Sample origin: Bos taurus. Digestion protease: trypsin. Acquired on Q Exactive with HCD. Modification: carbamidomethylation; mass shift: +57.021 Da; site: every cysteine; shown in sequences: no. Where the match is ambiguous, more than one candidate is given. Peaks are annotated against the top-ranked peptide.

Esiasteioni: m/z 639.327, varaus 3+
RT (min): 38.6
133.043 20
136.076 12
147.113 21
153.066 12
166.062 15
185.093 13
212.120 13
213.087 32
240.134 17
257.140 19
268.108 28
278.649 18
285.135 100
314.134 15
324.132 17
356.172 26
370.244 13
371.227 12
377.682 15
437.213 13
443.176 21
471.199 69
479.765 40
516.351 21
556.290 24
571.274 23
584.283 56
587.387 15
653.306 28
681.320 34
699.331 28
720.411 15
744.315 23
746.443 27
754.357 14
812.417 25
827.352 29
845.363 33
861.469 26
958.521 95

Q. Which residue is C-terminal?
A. K = lysine.

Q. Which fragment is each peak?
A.
y1	147.11
y4	516.35
y6	746.44
y7	861.47
y8	958.52
y8++	479.77
b2	285.14
b3	356.17
b4	471.20
b5	584.28
b6	744.32
b7	845.36
y3-H2O	370.24
y3-NH3	371.23
b7-H2O	827.35
a2	257.14
a5	556.29
PD-CO internal	185.09
PD internal	213.09
PDT internal	314.13
HAD internal	324.13
HADI internal	437.21
PDTE internal	443.18
PDTEK internal	571.27
PDTEKQ internal	699.33
Imm-C(cam)	133.04

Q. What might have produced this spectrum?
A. FHADICTLPDTEKQIK (confidence 99%)